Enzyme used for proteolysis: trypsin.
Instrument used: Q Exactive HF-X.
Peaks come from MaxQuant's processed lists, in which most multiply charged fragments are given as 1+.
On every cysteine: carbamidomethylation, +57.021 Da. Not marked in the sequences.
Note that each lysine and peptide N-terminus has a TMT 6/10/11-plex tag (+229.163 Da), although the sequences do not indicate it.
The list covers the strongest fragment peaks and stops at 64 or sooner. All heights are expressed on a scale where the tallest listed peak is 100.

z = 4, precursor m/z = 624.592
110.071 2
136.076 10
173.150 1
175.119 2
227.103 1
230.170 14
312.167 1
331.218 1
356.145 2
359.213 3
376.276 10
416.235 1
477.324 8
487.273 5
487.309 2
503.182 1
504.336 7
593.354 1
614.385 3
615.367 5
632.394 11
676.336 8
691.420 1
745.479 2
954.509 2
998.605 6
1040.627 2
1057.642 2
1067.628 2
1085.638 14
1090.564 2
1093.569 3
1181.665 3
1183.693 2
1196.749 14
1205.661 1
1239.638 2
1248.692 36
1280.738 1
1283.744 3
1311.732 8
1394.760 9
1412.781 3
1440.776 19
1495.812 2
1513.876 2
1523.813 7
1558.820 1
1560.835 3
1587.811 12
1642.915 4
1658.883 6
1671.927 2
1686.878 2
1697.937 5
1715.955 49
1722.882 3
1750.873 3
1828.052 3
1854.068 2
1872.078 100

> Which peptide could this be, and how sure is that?
EGAPGKSPEEM[Oxidation]YIQQK
Chance of being right: 0.99

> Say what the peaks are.
136.076 immonium Y, 230.170 cleaved tag, 331.218 a1+, 356.145 internal-PEE, 359.213 b1+, 376.276 y1+, 416.235 b2+, 487.273 b3+, 487.309 y2-NH3+, 503.182 internal-PEEM[Oxidation], 504.336 y2+, 614.385 y3-H2O+, 615.367 y3-NH3+, 632.394 y3+, 745.479 y4+, 998.605 b6+, 1057.642 a7+, 1067.628 b7-H2O+, 1085.638 b7+, 1283.744 a9+, 1311.732 b9+, 1412.781 a10+, 1440.776 b10+, 1523.813 b11-CH4SO+, 1587.811 b11+, 1686.878 b12-CH4SO+, 1722.882 a12+, 1750.873 b12+